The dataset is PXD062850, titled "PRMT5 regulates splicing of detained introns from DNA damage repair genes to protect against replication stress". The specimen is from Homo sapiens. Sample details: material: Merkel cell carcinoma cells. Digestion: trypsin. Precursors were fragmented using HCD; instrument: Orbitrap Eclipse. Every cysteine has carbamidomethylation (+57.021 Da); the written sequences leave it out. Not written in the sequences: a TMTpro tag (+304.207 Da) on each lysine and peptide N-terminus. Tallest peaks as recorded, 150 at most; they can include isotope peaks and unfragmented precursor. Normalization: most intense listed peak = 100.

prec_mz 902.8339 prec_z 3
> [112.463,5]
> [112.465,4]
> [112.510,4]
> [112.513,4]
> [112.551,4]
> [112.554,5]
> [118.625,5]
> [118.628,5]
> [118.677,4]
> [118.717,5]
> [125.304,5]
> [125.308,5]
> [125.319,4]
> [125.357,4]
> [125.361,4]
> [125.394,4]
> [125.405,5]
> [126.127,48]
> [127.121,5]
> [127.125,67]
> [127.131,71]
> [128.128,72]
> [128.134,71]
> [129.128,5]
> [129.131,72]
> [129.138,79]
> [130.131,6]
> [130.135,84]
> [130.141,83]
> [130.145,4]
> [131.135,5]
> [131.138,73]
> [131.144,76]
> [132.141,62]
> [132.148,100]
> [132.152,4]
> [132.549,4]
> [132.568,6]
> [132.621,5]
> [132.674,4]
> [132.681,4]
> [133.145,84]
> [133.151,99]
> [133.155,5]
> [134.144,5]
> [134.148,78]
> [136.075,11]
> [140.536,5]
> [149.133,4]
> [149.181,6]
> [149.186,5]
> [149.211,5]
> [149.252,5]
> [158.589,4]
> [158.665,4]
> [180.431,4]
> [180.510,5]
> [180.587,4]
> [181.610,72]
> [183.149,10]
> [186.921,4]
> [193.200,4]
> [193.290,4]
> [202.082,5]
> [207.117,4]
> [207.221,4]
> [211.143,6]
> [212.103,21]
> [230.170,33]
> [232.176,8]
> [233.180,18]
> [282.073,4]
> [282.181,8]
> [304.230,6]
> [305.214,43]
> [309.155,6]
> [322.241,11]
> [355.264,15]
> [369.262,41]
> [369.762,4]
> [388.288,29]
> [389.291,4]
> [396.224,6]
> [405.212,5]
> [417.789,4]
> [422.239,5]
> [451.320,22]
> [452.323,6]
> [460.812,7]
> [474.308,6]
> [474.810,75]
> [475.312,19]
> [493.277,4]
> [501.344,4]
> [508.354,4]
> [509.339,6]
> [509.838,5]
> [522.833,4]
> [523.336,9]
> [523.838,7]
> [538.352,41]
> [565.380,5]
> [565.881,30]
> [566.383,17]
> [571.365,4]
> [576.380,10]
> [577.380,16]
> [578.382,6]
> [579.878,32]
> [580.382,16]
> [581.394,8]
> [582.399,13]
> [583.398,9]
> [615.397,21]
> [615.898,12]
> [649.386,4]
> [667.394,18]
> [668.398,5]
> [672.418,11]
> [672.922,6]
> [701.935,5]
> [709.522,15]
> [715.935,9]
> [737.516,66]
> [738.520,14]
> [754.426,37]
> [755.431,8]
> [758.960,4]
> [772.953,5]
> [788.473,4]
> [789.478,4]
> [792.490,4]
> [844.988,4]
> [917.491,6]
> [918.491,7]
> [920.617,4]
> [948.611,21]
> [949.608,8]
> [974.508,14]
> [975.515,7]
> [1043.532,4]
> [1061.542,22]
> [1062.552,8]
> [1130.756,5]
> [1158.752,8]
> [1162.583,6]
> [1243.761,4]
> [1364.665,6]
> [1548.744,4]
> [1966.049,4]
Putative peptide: KPNPLANSNTSGYSESK
Assignment confidence: high, 99%
PTMs: only the fixed ones
Formula: C99[13C]21H195N25[15N]6O38
Mass error: -0.3 ppm
Matched intensity: 78%
From protein: E3 ubiquitin-protein ligase TRIP12 (TRIP12, Q14669)
Location: 799-815
Taxon: Homo sapiens
Measured neutral mass: 2705.480 Da
Order not fixed by the main ion series: none
Identified fragments:
| m/z | ion |
|---|---|
| 451.320 | y1 +K |
| 538.352 | y2 +S |
| 667.394 | y3 +E |
| 754.426 | y4 +S |
| 917.491 | y5 +Y |
| 974.508 | y6 +G |
| 1061.542 | y7 +S |
| 1162.583 | y8 +T |
| 1548.744 | y12 |
| 737.516 | b1 +K |
| 369.262 | b1²⁺ |
| 417.789 | b2²⁺ +P |
| 948.611 | b3 +N |
| 474.810 | b3²⁺ |
| 523.336 | b4²⁺ +P |
| 1158.752 | b5 +L |
| 579.878 | b5²⁺ |
| 615.397 | b6²⁺ +A |
| 672.418 | b7²⁺ +N |
| 715.935 | b8²⁺ +S |
| 772.953 | b9²⁺ +N |
| 649.386 | y3-H2O |
| 1043.532 | y7-H2O |
| 571.365 | b5-NH3²⁺ |
| 709.522 | a1 |
| 920.617 | a3 |
| 1130.756 | a5 |
| 183.149 | internal PL-CO |
| 202.082 | internal NS |
| 211.143 | internal PL |
| 212.103 | internal PN |
| 282.181 | internal PLA |
| 309.155 | internal PNP |
| 396.224 | internal NPLA |
| 422.239 | internal PNPL |
| 493.277 | internal PNPLA |
| 136.075 | imm Y |
| 305.214 | intact tag |
| 126.127 | reporter ion |
| 127.121 | reporter ion |
| 127.125 | reporter ion |
| 127.131 | reporter ion |
| 128.128 | reporter ion |
| 128.134 | reporter ion |
| 129.128 | reporter ion |
| 129.131 | reporter ion |
| 129.138 | reporter ion |
| 130.131 | reporter ion |
| 130.135 | reporter ion |
| 130.141 | reporter ion |
| 130.145 | reporter ion |
| 131.135 | reporter ion |
| 131.138 | reporter ion |
| 131.144 | reporter ion |
| 132.141 | reporter ion |
| 132.148 | reporter ion |
| 132.152 | reporter ion |
| 133.145 | reporter ion |
| 133.151 | reporter ion |
| 133.155 | reporter ion |
| 134.144 | reporter ion |
| 134.148 | reporter ion |
| 369.762 | b1²⁺+i |
| 452.323 | y1+i |
| 475.312 | b3²⁺+i |
| 523.838 | b4²⁺+i |
| 580.382 | b5²⁺+i |
| 615.898 | b6²⁺+i |
| 668.398 | y3+i |
| 672.922 | b7²⁺+i |
| 738.520 | b1+i |
| 755.431 | y4+i |
| 918.491 | y5+i |
| 949.608 | b3+i |
| 975.515 | y6+i |
| 1062.552 | y7+i |